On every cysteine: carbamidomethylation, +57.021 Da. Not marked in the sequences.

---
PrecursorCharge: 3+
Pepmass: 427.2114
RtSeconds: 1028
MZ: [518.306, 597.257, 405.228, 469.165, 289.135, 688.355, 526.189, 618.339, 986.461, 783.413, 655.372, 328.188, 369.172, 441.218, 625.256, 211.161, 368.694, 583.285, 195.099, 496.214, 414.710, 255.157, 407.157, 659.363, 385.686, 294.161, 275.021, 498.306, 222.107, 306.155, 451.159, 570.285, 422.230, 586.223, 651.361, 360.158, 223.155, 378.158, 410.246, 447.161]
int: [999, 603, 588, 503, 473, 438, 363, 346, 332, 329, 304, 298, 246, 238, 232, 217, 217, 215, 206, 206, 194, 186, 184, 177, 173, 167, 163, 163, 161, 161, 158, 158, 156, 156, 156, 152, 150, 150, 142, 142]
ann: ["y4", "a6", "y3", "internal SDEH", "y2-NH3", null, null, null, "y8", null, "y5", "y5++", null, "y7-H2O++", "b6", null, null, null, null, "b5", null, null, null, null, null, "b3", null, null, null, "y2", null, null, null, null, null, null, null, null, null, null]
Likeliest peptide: HGVSDEHIVMR
Confidence: near certain, 99%
Competing matches: none
Molecular formula: C53H86N18O17S
Calculated monoisotopic mass: 1278.6139 Da
Share of listed intensity explained: 48%
Bond coverage: 6 of 10
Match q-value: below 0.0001
Observed mass: 1278.612 Da
Order not fixed by the main ion series: H1-V3, S4-D5, M10-R11

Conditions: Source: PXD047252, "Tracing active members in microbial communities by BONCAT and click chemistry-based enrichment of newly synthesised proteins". Species listed for the study: Saccharomyces cerevisiae and Escherichia coli str. K-12 substr. W3110. Recorded for this sample: extract: newly synthesised protein eluate (amino acid-blocked streptavidin beads). The proteins had been digested by trypsin. Instrument: Bruker Daltonics timsTOF series.